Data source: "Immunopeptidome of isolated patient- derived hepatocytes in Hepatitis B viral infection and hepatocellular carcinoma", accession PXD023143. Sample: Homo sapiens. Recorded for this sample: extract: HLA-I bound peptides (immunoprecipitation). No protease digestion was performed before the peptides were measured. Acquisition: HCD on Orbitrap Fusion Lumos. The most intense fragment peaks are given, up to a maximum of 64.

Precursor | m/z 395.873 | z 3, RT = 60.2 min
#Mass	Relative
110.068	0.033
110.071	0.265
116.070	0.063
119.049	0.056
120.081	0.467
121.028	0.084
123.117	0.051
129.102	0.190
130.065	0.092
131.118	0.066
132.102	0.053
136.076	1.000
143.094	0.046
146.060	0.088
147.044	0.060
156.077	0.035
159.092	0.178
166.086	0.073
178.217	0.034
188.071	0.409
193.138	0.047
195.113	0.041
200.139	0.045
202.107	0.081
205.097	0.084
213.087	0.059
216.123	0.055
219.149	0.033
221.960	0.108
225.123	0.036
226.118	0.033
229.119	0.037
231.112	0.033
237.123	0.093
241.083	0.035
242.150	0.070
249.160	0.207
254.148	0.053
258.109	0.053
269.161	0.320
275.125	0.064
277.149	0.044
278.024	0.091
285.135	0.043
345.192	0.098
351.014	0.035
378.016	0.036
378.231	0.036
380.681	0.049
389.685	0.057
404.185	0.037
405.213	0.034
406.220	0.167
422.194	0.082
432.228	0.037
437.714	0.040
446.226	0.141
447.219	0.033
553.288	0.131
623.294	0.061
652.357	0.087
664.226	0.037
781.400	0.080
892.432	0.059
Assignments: 132.102 (y1), 269.161 (y2), 406.220 (y3), 553.288 (y4), 277.149 (y4^2+), 652.357 (y5), 781.400 (y6), 405.213 (b3), 892.432 (y7-17), 446.226 (y7-18^2+), 249.160 (a2), 229.119 (internal-EV), 242.150 (internal-LQ), 258.109 (internal-QE), 275.125 (internal-HH), 285.135 (internal-FH), 422.194 (internal-FHH), 110.071 (imm. H), 120.081 (imm. F), 136.076 (imm. Y)
Putative peptide: YLQEVFHHL (prob. 0.99)
PTMs: none | Calculated mass: 1184.5978 Da | Bonds covered: 6 of 8 | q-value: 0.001 | Protein: EF-hand and coiled-coil domain-containing protein 1 (EFCC1, Q9HA90) | Residues whose order the peaks leave open: Y1-Q3